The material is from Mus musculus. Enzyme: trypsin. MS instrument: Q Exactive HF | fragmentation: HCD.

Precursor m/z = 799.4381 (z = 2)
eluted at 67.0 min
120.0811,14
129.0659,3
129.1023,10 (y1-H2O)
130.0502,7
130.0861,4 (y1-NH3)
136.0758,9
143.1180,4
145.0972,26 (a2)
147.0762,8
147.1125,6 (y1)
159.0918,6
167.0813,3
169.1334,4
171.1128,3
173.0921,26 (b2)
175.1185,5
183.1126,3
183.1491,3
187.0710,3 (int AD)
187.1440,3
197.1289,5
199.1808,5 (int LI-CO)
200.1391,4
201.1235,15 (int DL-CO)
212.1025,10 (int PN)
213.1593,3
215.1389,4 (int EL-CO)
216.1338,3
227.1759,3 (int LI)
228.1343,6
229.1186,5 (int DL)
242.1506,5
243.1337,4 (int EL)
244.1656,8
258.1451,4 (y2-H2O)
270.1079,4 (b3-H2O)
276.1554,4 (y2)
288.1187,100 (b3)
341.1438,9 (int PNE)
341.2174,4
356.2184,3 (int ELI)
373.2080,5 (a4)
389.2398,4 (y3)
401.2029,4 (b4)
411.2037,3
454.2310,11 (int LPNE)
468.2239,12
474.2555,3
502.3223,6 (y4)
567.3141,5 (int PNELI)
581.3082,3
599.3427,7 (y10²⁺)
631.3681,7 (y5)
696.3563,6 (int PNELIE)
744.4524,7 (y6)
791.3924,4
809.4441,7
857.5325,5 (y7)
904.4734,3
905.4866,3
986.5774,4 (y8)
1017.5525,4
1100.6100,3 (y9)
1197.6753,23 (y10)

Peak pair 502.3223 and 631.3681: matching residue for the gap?
The gap is 129.0458, which matches glutamate (E), residue mass 129.0426.

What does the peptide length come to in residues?
A total of 14 residues.

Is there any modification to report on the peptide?
No modification to report.

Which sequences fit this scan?
TADLPNELIELLEK (prob. 0.99)